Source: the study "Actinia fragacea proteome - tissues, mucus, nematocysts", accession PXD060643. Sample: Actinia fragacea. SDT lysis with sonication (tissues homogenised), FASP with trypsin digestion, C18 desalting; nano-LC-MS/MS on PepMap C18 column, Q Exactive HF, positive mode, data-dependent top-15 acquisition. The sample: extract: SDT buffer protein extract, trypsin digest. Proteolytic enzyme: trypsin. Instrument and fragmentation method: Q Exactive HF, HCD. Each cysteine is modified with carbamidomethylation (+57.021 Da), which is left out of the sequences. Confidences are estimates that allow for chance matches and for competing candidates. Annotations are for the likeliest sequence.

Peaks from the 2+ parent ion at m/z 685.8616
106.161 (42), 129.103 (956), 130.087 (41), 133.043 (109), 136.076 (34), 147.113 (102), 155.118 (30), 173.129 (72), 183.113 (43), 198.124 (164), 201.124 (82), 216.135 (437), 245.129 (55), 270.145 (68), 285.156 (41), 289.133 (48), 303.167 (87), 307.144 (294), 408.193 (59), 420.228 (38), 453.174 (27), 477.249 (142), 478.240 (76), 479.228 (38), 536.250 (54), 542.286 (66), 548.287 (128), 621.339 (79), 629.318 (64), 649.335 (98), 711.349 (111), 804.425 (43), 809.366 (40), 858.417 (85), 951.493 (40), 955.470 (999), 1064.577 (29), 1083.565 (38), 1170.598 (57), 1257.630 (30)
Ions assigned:
- y1+, 147.113
- y2+, 307.144
- y3+, 420.228
- y4+, 477.249
- y5+, 548.287
- y6+, 711.349
- y7+, 858.417
- y8+, 955.470
- y8++, 478.240
- y9+, 1083.565
- y9++, 542.286
- y10+, 1170.598
- y11+, 1257.630
- y11++, 629.318
- b2+, 201.124
- b9+, 951.493
- b10+, 1064.577
- y1-H2O+, 129.103
- y1-NH3+, 130.087
- y2-H2O+, 289.133
- b2-H2O+, 183.113
- b3-H2O+, 270.145
- a2+, 173.129
- internal SK-H2O, 198.124
- internal SK, 216.135
- internal PF, 245.129
- internal SSK-H2O, 285.156
- internal SSK, 303.167
- internal PFY, 408.193
- internal PFYA, 479.228
- internal PFYAG, 536.250
- internal PFYAGL, 649.335
- imm. C(cam), 133.043
- imm. Y, 136.076
Proposed peptides: {"LSSKPFYAGLCK": "99%"}
Modified residues: only the fixed ones | Formula: C63H99N15O17S | Calculated monoisotopic mass: 1369.7064 Da | Cleavages seen: 11 of 11 | Source protein: Nucleoside diphosphate kinase (LOC116296968, A0A6P8I8H1) | Location: 56-67 | Observed mass: 1369.709 Da | Termini: one end was not made by the enzyme